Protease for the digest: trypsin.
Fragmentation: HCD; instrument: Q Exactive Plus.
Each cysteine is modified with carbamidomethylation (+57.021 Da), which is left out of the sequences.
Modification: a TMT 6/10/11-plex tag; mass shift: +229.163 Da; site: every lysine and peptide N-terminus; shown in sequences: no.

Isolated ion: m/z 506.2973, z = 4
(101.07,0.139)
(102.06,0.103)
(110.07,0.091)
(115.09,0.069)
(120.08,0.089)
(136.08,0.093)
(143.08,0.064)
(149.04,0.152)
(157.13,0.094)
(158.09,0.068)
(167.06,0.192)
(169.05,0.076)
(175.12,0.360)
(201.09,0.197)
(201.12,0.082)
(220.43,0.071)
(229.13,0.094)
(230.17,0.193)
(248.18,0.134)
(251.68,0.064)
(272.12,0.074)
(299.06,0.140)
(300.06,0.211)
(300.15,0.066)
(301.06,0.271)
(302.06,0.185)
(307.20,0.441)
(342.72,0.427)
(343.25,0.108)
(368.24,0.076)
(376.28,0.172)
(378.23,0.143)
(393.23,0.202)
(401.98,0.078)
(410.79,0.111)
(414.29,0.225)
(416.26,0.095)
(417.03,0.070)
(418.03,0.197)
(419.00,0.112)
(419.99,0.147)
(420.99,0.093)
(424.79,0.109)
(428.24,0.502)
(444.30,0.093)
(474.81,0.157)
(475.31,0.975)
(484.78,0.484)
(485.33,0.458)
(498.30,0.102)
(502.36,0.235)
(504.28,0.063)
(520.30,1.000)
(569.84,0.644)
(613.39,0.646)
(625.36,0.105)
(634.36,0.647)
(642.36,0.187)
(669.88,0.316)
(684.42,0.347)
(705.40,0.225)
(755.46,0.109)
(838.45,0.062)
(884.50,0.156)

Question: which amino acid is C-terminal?
R = arginine.

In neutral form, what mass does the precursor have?
2021.160 Da, obtained as 4 × (m/z − 1.00728).

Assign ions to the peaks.
175.12 = y1, 416.26 = y4, 642.36 = y6, 428.24 = y8 2+, 484.78 = y9 2+, 520.30 = y10 2+, 569.84 = y11 2+, 634.36 = y12 2+, 669.88 = y13 2+, 705.40 = y14 2+, 343.25 = b1, 414.29 = b2, 485.33 = b3, 613.39 = b4, 684.42 = b5, 755.46 = b6, 884.50 = b7, 158.09 = y1-NH3, 229.13 = y2-NH3, 838.45 = y8-NH3, 625.36 = y12-H2O 2+, 115.09 = internal AA-CO, 143.08 = internal AA, 201.09 = internal AE, 272.12 = internal AAE, 300.15 = internal AEV, 101.07 = Imm-Q, 102.06 = Imm-E, 230.17 = cleaved tag

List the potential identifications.
IAAQAAEVALGRPEAVAR [high, 99%]

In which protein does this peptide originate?
Phosphomethylpyrimidine synthase (thiC, A0ABX6NIP5), residues 353 to 370; the same sequence is also encoded elsewhere (other genes: 1).

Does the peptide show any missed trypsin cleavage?
None present.

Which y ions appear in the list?
y1, y4, y6, y8, y9, y10, y11, y12, y13 and y14.